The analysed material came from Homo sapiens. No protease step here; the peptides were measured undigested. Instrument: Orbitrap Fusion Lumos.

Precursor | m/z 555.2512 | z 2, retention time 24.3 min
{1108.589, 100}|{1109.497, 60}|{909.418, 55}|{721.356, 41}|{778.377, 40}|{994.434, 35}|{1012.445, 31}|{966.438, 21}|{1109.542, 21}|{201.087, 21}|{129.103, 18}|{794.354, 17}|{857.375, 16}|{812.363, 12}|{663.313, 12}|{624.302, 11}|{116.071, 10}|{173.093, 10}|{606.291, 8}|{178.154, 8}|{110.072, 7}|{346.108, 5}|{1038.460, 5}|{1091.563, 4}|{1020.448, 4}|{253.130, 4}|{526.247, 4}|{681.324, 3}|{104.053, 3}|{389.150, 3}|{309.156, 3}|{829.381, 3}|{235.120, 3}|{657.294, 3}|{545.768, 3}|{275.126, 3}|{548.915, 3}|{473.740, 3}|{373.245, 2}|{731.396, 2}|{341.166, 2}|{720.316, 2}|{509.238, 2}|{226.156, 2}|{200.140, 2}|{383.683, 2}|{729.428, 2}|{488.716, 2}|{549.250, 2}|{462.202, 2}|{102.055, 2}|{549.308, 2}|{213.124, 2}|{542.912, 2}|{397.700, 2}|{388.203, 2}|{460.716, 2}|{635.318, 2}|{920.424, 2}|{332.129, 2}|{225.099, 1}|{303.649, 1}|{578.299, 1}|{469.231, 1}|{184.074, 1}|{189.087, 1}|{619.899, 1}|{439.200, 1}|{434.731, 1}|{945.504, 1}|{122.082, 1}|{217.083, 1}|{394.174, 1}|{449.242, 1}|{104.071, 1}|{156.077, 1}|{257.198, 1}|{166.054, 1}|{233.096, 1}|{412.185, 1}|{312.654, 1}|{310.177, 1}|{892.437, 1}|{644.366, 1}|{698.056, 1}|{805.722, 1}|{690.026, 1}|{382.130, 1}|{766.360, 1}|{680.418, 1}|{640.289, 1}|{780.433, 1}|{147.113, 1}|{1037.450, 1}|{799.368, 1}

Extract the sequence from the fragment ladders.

The precursor m/z of 555.2512 at charge 2+ translates to a neutral mass of 1108.488 Da.

y series read C-terminus first; origin at water plus a proton (19.018):
y1 116.071: +97.053 = P
y2 253.130: +137.059 = H
y? 624.302: +371.172 = a gap that this step does not resolve
y? 721.356: +97.054 = P
y? 778.377: +57.021 = G
y? 909.418: +131.041 = M
y? 1038.460: +129.042 = E
Spacing between the final y ion and MH+: 71.04 = A

b ions read from the N-terminal end; the starting point is a proton (1.007):
b2 201.087: +200.080 = perhaps A + E, or C + P (order unknown)
b3 332.129: +131.042 = M
b4 389.150: +57.021 = G
b? 720.316: +331.166 = a gap that this step does not resolve
b? 857.375: +137.059 = H
b? 994.434: +137.059 = H
From: last b ion; to: whole peptide (MH+ - H2O); difference: 97.05 = P

b 720.316 plus y 624.302 differs from the neutral mass plus two protons by 234.12 = perhaps A + Y, or F + S, or H + P (order unknown)

Sequence with mass gaps: AEMGP[234.12 Da]HHP.

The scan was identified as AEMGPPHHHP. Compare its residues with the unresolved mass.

234.12 = PH (calculated 234.112)
The peptide's calculated mass is 1108.487 Da.

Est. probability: 99%
Explained peaks: y1 at 116.071 | y2 at 253.130 | y5 at 624.302 | y5++ at 312.654 | y6 at 721.356 | y7 at 778.377 | y8 at 909.418 | y9 at 1038.460 | b2 at 201.087 | b3 at 332.129 | b4 at 389.150 | b7 at 720.316 | b8 at 857.375 | b9 at 994.434 | y2-H2O at 235.120 | y4-H2O at 509.238 | y9-H2O at 1020.448 | b9-H2O++ at 488.716 | a2 at 173.093 | a8 at 829.381 | a9 at 966.438 | prec at 1109.497 | internal HHH at 412.185 | internal PPHH at 469.231 | internal PPHHH at 606.291 | Imm-E at 102.055 | Imm-M at 104.053 | Imm-H at 110.072